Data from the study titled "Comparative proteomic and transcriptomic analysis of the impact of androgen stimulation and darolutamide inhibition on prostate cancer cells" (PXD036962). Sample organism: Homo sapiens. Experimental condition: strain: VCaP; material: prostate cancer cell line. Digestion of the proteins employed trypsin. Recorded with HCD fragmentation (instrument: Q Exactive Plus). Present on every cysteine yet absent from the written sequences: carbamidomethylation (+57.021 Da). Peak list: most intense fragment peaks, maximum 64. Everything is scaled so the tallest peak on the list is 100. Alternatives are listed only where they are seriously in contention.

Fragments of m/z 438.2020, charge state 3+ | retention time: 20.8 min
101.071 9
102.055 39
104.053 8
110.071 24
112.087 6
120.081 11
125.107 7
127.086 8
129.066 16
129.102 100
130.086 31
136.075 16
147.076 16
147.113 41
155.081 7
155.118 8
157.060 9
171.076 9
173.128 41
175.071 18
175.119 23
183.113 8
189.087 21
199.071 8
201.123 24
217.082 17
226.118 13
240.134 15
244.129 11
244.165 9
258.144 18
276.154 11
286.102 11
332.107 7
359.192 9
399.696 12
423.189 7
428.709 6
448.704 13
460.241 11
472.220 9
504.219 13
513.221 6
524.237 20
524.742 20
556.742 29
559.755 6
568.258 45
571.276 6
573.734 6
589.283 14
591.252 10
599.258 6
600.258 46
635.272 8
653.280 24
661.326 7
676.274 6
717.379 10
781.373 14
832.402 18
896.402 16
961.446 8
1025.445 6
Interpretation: LSSEDKETM[Oxidation]EK (confidence 0.99)
Calculated monoisotopic mass: 1311.5864 Da | Bond coverage: 10 of 10 | Protein: Endoplasmic reticulum chaperone BiP (HSPA5, P11021) | Protein positions: 586-596 | Organism: Homo sapiens | Neutral mass: 1311.584 Da
What each peak is: 147.113 (y1), 276.154 (y2), 423.189 (y3), 524.237 (y4), 653.280 (y5), 781.373 (y6), 896.402 (y7), 448.704 (y7^2+), 1025.445 (y8), 513.221 (y8^2+), 556.742 (y9^2+), 600.258 (y10^2+), 201.123 (b2), 129.102 (y1-H2O), 130.086 (y1-NH3), 258.144 (y2-H2O), 359.192 (y3-CH4SO), 460.241 (y4-CH4SO), 589.283 (y5-CH4SO), 635.272 (y5-H2O), 717.379 (y6-CH4SO), 832.402 (y7-CH4SO), 961.446 (y8-CH4SO), 504.219 (y8-H2O^2+), 524.742 (y9-CH4SO^2+), 568.258 (y10-CH4SO^2+), 591.252 (y10-H2O^2+), 183.113 (b2-H2O), 173.128 (a2), 332.107 (SED internal), 102.055 (Imm-E), 104.053 (Imm-M)